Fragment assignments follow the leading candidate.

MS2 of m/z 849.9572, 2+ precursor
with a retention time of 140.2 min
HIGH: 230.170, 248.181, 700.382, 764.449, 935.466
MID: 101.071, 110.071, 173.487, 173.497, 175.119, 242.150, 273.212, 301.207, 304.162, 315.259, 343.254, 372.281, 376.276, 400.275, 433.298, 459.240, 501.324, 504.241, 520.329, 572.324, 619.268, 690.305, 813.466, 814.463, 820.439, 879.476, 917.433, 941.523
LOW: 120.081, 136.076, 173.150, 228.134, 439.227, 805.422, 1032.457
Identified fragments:
* 376.276 = y1
* 433.298 = y2
* 520.329 = y3
* 764.449 = y5
* 879.476 = y6
* 301.207 = b1
* 400.275 = b2
* 501.324 = b3
* 820.439 = b6
* 935.466 = b7
* 273.212 = a1
* 372.281 = a2
* 120.081 = imm F
* 230.170 = tag ion
Sequences that fit: {"(tmt)-AVTGFDDPFSGK(tmt)": "99%"}
PTMs: a TMT 6/10/11-plex tag on the N-terminus and a TMT 6/10/11-plex tag on K12 | Error: -1.9 ppm | Share of listed intensity explained: 46% | Backbone bonds with an ion: 8 of 11 | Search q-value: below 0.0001 | Observed mass: 1697.900 Da

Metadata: The analysed material came from Sus scrofa domesticus. Protease for the digest: trypsin. MS instrument: Orbitrap Fusion | fragmentation: HCD.